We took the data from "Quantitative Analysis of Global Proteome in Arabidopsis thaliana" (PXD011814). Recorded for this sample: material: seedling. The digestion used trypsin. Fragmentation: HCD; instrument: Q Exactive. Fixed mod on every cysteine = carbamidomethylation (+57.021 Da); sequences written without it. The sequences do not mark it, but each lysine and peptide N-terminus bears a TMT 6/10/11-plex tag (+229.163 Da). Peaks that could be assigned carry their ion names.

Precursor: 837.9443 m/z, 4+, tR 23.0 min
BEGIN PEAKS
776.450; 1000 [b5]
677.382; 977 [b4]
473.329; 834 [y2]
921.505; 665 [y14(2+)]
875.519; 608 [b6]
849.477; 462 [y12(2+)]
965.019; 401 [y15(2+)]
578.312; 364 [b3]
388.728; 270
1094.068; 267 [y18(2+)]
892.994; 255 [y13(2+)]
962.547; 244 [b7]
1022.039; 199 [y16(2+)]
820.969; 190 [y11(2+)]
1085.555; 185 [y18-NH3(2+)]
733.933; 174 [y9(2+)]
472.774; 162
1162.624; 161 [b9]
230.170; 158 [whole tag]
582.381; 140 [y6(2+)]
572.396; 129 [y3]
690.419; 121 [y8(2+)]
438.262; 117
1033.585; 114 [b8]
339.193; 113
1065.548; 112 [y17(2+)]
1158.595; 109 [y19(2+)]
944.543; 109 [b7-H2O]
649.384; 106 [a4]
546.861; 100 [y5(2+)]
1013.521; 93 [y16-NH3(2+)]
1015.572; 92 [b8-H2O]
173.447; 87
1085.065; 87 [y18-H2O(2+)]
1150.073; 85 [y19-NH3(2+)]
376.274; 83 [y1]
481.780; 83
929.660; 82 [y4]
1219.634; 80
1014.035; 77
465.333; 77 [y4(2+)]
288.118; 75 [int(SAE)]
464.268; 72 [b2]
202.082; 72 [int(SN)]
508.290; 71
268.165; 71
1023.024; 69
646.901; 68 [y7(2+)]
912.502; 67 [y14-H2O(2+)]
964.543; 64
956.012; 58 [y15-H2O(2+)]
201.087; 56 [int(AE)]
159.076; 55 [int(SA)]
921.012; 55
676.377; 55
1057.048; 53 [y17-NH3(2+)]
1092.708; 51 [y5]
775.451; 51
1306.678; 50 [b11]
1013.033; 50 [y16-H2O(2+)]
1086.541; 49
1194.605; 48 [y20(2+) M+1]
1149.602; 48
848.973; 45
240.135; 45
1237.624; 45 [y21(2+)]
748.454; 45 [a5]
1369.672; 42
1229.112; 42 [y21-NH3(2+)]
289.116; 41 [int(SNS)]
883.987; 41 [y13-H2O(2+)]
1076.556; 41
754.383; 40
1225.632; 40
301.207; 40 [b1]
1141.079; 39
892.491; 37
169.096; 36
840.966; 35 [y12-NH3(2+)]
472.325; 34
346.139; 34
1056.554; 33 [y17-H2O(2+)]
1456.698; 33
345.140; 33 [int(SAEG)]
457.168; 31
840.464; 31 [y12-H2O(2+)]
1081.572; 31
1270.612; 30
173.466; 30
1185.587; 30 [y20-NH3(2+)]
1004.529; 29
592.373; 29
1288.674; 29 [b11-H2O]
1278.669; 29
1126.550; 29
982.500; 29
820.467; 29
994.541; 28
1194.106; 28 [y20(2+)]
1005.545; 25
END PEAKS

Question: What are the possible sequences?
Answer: AYNVVVSAEGSNSGSGSSSSEAYKVPK 99%

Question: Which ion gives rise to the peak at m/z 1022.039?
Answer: It is y16(2+) at m/z 1022.039: the last 16 residues (NSGSGSSSSEAYKVPK), charge 2+.

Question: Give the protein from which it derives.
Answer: Protein PLASTID TRANSCRIPTIONALLY ACTIVE 16, chloroplastic (PTAC16, Q9STF2), residues 272 to 298; number of other genes with the same peptide: 1.